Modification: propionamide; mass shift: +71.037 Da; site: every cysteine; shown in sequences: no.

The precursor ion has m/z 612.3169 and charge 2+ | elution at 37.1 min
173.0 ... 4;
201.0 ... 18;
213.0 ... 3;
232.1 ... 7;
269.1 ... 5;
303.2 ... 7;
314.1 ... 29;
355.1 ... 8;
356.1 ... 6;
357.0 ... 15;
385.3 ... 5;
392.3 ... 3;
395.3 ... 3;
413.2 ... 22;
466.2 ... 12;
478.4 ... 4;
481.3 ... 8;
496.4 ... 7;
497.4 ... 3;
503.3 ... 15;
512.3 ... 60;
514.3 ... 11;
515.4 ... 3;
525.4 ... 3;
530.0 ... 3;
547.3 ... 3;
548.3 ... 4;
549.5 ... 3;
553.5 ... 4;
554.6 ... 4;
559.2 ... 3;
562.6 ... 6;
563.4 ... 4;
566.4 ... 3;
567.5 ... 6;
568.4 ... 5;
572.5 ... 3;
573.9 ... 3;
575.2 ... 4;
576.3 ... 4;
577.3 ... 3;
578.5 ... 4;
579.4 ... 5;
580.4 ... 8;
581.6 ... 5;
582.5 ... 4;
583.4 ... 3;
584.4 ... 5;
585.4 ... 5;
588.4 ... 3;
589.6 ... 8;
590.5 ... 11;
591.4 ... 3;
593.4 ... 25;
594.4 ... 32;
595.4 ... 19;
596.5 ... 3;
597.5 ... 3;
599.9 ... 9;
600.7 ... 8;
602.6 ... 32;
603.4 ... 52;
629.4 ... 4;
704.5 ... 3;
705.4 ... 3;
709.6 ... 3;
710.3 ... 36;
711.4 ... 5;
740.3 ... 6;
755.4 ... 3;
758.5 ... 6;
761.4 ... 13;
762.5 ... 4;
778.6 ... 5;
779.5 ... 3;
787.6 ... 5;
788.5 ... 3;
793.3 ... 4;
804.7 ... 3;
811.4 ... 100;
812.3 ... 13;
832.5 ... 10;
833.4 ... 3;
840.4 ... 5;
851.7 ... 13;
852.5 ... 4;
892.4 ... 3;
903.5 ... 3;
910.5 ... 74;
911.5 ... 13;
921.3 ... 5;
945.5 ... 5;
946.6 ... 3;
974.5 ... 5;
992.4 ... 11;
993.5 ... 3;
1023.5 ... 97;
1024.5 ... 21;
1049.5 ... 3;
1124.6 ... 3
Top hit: TVIVTDEYAGR [very high, 99%]
PTMs: none
Molecular formula: C53H86N14O19
Calculated monoisotopic mass: 1222.6194 Da
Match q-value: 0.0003
Peaks accounted for:
- 173.0: a2
- 201.0: b2
- 232.1: y2
- 303.2: y3
- 314.1: b3
- 385.3: a4
- 395.3: b4-H2O
- 413.2: b4
- 466.2: y4
- 496.4: b5-H2O
- 497.4: b5-H2O isotope
- 503.3: y9-H2O++
- 512.3: y9++
- 514.3: b5
- 515.4: b5 isotope
- 603.4: p-H2O++
- 629.4: b6
- 710.3: y6
- 711.4: y6 isotope
- 758.5: b7
- 793.3: y7-H2O
- 811.4: y7
- 812.3: y7 isotope
- 892.4: y8-H2O
- 903.5: b8-H2O
- 910.5: y8
- 911.5: y8 isotope
- 974.5: b9-H2O
- 992.4: b9
- 993.5: b9 isotope
- 1023.5: y9
- 1024.5: y9 isotope
- 1049.5: b10

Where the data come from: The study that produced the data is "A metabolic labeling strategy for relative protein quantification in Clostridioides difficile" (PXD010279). The sample is from Clostridioides difficile 630. The study establishes 15N metabolic labeling for relative protein quantification in Clostridioides difficile 630Δerm. Cytosolic proteomes of cells grown in complex medium (BHI) and two minimal media (CDMM, CDCM), harvested in late exponential and early stationary phase in biological triplicates, were spiked with a 15N-labelled heavy standard and compared with label-free quantification (NSAF, LFQ). The sample: strain: 630Δerm; material: cells; extract: cytosolic protein fraction; medium: brain heart infusion (BHI) complex medium; time: late exponential phase; internal standard: 15N-labelled cells grown on 15N-CDCM. The peptides come from proteins digested with trypsin. Recorded with CID fragmentation (instrument: LTQ Orbitrap Velos). Low-resolution MS/MS; allow 0.5 m/z on fragment masses.